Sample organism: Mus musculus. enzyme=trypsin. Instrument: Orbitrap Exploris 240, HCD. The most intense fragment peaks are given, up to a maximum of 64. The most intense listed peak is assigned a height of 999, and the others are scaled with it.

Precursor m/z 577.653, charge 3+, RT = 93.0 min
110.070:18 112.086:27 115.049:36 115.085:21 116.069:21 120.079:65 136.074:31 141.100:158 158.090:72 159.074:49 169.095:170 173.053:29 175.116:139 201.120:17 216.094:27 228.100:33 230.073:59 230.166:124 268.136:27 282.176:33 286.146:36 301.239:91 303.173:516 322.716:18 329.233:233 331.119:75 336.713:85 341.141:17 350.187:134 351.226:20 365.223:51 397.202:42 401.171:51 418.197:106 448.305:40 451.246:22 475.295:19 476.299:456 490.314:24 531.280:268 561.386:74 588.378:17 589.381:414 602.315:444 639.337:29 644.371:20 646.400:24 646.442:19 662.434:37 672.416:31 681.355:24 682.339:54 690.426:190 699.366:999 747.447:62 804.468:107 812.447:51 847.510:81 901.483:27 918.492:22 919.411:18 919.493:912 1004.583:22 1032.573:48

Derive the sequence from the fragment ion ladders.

For precursor m/z 577.653 and charge 3+: neutral mass 1729.937 Da.

y ions read from the C-terminal end; the starting point is water plus a proton (19.018):
y1 175.116: +156.098 = R
y(n) 303.173: +128.057 = a mass that would fit Q, or A + G
y(n) 418.197: +115.024 = D
y(n) 531.280: +113.083 = L/I
y(n) 602.315: +71.035 = A
y(n) 699.366: +97.051 = P
y(n) 812.447: +113.081 = L/I
MH+ minus the last y ion: 918.50 = a gap of unknown composition

b ladder, read from the N-terminal end, beginning with a proton (1.007):
b1 329.233: +328.226 = V with the terminal +229.16
b2 476.299: +147.066 = F
b3 589.381: +113.082 = L/I
b4 690.426: +101.045 = T
b5 747.447: +57.021 = G
b6 804.468: +57.021 = G
b7 919.493: +115.025 = D
b8 1032.573: +113.080 = L/I

These singly charged ions give only part of the sequence: [+229.1629]-VFLTGGDLPALD<128.057>R. Any L could be I.

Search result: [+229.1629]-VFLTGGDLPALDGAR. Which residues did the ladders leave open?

128.057 Da is GA, whose residues add up to 128.059.
Peptide mass: 1729.957 Da (calculated).

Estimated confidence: 99%
Annotation: 112.086 (imm R-NH3), 115.049 (internal GG), 120.079 (imm F), 141.100 (internal PA-CO), 158.090 (y1-NH3), 159.074 (internal TG), 169.095 (internal PA), 173.053 (internal GD), 175.116 (y1), 216.094 (internal TGG), 230.073 (internal GGD), 230.166 (cleaved tag), 282.176 (internal LPA), 286.146 (y3-NH3), 301.239 (a1), 303.173 (y3), 329.233 (b1), 331.119 (internal TGGD), 350.187 (y7^2), 397.202 (internal DLPA), 401.171 (y4-NH3), 418.197 (y4), 448.305 (a2), 476.299 (b2), 531.280 (y5), 561.386 (a3), 589.381 (b3), 602.315 (y6), 662.434 (a4), 672.416 (b4-H2O), 681.355 (y7-H2O), 682.339 (y7-NH3), 690.426 (b4), 699.366 (y7), 747.447 (b5), 804.468 (b6), 812.447 (y8), 901.483 (b7-H2O), 919.493 (b7), 1004.583 (a8), 1032.573 (b8)